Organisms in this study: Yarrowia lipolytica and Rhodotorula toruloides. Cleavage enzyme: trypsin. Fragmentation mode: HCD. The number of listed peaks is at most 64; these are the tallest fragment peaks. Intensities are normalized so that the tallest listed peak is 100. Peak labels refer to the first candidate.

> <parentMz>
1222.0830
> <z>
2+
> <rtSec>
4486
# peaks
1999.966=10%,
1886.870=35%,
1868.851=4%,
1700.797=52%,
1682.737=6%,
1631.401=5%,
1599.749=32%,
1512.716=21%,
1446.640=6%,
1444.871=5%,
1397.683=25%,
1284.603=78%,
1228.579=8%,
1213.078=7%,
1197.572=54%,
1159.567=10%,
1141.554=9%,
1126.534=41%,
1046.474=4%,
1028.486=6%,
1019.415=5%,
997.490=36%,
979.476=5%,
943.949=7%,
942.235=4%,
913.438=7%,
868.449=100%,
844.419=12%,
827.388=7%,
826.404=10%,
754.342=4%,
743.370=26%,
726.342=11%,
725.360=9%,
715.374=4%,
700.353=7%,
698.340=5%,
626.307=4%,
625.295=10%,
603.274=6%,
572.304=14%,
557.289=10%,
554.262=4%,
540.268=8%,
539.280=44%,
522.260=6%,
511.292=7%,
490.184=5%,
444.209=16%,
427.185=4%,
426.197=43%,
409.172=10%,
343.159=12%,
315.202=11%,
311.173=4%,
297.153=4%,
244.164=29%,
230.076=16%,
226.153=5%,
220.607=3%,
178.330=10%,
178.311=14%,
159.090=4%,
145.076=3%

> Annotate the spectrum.
ion	m/z
Imm-W	159.09
y2-H2O	226.15
b2	230.08
y2	244.16
int PAQ	297.15
y3	315.20
b3	343.16
b4-H2O	426.20
b4-NH3	427.19
b4	444.21
b5-H2O	539.28
b5-NH3	540.27
b5	557.29
y5	572.30
int PAQQEA	625.30
y6	700.35
a6	715.37
b6-H2O	725.36
b6-NH3	726.34
b6	743.37
b7-H2O	826.40
b7-NH3	827.39
b7	844.42
y8	868.45
b8-H2O	913.44
y17^2	943.95
y9-H2O	979.48
y9	997.49
b9	1046.47
y10	1126.53
b10-H2O	1141.55
b10	1159.57
y11	1197.57
precursor-H2O^2	1213.08
b11-H2O	1228.58
y12	1284.60
y13	1397.68
y14	1512.72
y15	1599.75
y16	1700.80
y17-H2O	1868.85
y17	1886.87
y18	1999.97

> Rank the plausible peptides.
1. DNLTLWTSDLSAEEPAQQEAPK: 0.99

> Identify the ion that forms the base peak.
What appears at m/z 868.449 is y8, namely the last 8 residues (PAQQEAPK), charge 1+.